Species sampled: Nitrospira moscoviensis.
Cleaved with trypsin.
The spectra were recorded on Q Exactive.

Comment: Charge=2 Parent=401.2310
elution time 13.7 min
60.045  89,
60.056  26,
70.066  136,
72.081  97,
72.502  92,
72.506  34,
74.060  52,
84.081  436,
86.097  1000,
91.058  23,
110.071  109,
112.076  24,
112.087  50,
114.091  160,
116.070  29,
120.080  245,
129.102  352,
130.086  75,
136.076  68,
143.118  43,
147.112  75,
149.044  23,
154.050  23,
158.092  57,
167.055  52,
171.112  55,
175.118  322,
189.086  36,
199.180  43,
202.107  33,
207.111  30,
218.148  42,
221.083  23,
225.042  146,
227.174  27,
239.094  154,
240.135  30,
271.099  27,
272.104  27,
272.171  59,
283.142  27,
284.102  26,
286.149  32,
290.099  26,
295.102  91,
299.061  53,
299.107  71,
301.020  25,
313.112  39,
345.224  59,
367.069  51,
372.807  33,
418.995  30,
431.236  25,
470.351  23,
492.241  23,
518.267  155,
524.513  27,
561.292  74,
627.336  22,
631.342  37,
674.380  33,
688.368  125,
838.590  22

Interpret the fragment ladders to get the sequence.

Neutral precursor mass: 800.447 Da, from m/z 401.2310 at charge 2+.

Reading the y ions from the C-terminus, with water plus a proton (19.018) as the start:
y1 175.118: +156.100 = R
y3 431.236: +256.118 = tentatively Q + Q
y4 518.267: +87.031 = S
y5 631.342: +113.075 = L/I
y6 688.368: +57.026 = G
From the final y ion to the whole peptide (MH+): 113.09 = L/I

b ladder as read from the N-terminus, with a proton (1.007) as the base:
b2 171.112: +170.105 = possibly A + V, or G + L/I (order not shown)
b? 627.336: +456.224 = an unassigned stretch
MH+ less water exceeds the last b ion by 156.11, corresponding to R

Reading, N- to C-terminus: LGLS{256.118}R (unresolved stretches are given as masses). L = Leu or Ile.

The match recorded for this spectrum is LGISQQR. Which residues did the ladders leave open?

The gap of 256.118 is QQ, calculated 256.117.
The whole peptide comes to 800.450 Da, against 800.447 measured.

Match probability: 98%
Annotation: 175.118 y1; 431.236 y3; 518.267 y4; 631.342 y5; 688.368 y6; 171.112 b2; 627.336 b6; 158.092 y1-17; 286.149 y2-17; 143.118 a2; 60.045 imm S; 86.097 imm L/I; 112.087 imm R-17